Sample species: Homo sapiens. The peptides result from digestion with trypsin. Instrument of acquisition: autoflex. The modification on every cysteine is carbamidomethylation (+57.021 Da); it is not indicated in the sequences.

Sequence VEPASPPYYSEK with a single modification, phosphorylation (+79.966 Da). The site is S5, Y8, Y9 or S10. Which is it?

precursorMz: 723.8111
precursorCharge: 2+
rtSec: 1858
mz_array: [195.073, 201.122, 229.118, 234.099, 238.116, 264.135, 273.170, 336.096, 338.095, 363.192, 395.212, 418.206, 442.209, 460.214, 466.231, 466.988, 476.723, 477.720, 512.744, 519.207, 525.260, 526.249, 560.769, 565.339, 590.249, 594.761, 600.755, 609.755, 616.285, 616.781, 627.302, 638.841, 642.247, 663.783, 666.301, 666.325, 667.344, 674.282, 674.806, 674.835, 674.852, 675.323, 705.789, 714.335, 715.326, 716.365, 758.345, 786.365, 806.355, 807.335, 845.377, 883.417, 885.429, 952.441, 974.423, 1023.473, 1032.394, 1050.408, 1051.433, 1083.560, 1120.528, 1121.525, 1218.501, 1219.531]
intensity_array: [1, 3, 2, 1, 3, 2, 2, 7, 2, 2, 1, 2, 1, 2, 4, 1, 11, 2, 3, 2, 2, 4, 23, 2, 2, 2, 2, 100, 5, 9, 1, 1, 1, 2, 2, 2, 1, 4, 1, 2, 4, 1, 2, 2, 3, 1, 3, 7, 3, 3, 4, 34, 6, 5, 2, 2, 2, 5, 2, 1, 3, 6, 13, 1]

The ion evidence from y7^2 at 442.209, y6 at 786.365 and y7 at 883.417 matches a modified S5 and not a modification on Y8. The assignment to S5 agrees with y4 at 526.249, y6 at 786.365 and y7 at 883.417, while the assignment to Y9 does not. A modification at S5 accounts for y4 at 526.249, y6 at 786.365 and y7 at 883.417, whereas one at S10 does not. Site = S5; peptide = VEPAS(ph)PPYYSEK.

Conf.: secure, 99%
Ions assigned:
- a2, 201.122
- b2, 229.118
- internal PAS(ph), 336.096
- y3, 363.192
- y7^2, 442.209
- b5-H3PO4, 466.231
- y8-H3PO4^2, 476.723
- y4, 526.249
- y10-H3PO4^2, 560.769
- y10-H2O^2, 600.755
- y10^2, 609.755
- y11^2, 674.282
- y6, 786.365
- y7, 883.417
- y8-H3PO4, 952.441
- y9-H3PO4, 1023.473
- y8-H2O, 1032.394
- y8, 1050.408
- y10-H3PO4, 1120.528
- y10, 1218.501